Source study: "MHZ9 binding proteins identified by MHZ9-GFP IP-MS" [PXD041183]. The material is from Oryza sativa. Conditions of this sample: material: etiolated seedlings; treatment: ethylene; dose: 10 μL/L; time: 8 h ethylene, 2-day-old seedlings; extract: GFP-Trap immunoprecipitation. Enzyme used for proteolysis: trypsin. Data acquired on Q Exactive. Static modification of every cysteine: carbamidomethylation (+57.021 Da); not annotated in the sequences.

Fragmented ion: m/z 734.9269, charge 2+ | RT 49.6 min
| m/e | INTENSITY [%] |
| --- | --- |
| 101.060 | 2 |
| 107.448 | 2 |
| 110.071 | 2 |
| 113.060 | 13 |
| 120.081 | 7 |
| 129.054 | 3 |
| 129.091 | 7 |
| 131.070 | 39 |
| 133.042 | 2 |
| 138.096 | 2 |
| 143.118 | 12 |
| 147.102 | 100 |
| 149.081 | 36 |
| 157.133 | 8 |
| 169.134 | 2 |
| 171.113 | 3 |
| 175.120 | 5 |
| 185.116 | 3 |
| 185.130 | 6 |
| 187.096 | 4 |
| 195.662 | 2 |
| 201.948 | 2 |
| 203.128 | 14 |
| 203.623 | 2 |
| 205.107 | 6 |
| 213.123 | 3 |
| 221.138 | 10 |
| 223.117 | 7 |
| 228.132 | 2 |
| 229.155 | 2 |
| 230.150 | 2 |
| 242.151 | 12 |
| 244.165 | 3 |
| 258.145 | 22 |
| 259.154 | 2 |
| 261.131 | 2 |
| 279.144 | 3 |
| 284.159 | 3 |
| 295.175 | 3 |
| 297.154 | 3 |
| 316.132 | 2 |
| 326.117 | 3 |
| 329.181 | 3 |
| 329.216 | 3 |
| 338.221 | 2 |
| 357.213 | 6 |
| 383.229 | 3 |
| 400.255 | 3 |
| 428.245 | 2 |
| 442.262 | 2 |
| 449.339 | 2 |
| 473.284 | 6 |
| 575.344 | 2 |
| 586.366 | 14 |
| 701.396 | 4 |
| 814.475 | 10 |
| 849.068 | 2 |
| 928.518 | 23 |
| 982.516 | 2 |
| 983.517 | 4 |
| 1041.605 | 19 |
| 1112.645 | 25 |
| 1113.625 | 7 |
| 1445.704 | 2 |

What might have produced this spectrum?
SGLVALNLDLAQVR
How sure: 99%

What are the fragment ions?
| m/z | ion |
|---|---|
| 175.120 | y1 |
| 230.150 | a3 |
| 258.145 | b3 |
| 329.216 | a4 |
| 357.213 | b4 |
| 400.255 | a5 |
| 428.245 | b5 |
| 473.284 | y4 |
| 586.366 | y5 |
| 701.396 | y6 |
| 814.475 | y7 |
| 928.518 | y8 |
| 1041.605 | y9 |
| 1112.645 | y10 |